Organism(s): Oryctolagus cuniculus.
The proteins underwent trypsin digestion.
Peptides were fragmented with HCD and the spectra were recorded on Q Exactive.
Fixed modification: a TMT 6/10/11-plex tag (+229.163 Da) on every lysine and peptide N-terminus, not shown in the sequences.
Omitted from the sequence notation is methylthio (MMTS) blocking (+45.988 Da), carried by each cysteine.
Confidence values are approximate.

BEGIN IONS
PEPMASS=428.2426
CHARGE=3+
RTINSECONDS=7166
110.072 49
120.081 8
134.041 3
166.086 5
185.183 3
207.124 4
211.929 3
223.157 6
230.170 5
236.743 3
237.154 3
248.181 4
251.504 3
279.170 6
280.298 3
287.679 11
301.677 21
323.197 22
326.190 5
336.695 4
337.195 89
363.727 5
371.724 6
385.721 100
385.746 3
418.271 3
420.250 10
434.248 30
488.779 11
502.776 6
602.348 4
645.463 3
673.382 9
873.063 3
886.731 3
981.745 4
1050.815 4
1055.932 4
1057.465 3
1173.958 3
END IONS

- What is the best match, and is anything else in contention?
  RSEAPPHIF
Probability correct: 0.99

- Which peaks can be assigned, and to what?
  166.086 y1
279.170 y2
237.154 b2(2+)
602.348 b3
301.677 b3(2+)
673.382 b4
337.195 b4(2+)
385.721 b5(2+)
434.248 b6(2+)
502.776 b7(2+)
110.072 imm. H
120.081 imm. F
230.170 cleaved tag